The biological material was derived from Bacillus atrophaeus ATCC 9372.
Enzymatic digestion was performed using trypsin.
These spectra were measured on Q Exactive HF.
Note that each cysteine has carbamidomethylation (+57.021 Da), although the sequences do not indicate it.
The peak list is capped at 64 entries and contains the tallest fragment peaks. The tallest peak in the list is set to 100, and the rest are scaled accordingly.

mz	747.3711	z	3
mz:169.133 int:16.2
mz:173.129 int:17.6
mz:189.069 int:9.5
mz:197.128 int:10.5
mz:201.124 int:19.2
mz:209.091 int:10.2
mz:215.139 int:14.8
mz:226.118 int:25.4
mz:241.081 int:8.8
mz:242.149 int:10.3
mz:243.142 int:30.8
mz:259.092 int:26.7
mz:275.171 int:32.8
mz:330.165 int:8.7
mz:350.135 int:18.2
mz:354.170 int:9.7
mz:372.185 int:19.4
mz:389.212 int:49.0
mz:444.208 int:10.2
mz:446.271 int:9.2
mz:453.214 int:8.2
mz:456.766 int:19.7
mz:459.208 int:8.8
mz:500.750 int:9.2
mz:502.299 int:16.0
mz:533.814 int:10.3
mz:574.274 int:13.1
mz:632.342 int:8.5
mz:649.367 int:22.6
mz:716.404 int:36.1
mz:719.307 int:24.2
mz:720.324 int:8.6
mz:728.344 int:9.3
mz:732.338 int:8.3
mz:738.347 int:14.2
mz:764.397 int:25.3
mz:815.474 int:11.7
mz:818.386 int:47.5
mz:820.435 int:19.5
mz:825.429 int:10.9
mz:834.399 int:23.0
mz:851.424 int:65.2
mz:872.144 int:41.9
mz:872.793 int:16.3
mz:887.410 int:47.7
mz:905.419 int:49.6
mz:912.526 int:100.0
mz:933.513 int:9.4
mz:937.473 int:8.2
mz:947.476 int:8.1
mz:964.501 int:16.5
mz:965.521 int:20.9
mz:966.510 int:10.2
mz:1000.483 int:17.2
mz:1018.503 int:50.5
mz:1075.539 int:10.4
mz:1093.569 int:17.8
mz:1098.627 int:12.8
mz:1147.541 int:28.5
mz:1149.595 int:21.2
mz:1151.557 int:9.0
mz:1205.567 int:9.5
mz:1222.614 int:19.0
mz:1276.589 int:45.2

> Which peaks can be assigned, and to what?
851.42: y_7 | 1018.50: b_10 | 905.42: b_9 | 389.21: y_3 | 887.41: b_9-H2O | 818.39: b_8 | 1276.59: b_12 | 275.17: y_2 | 243.14: y_4-NH3++ | 1147.54: b_11 | 259.09: internal EE | 764.40: y_6 | 719.31: b_7 | 834.40: y_7-NH3 | 649.37: y_5 | 372.19: y_3-NH3 | 201.12: internal SI | 350.14: internal SDF | 1093.57: y_9 | 173.13: internal SI-CO | 1000.48: b_10-H2O | 964.50: y_8 | 502.30: y_4 | 574.27: b_11++ | 1075.54: y_9-H2O | 444.21: b_9-H2O++ | 1205.57: y_10-NH3 | 500.75: b_10-H2O++ | 459.21: internal SIEE | 241.08: internal EE-H2O | 330.17: internal SIE | 632.34: y_5-NH3 | 453.21: b_9++ | 947.48: y_8-NH3

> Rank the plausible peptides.
KTGESSEVSIEELSDFINKQ
Confidence in the match: confident

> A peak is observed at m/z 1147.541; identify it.
m/z 1147.541 is labelled b_11, which refers to the first 11 residues (KTGESSEVSIE), charge 1+.

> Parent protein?
Proline--tRNA ligase (proS, A0ABN3Z888), residues 545 to 564.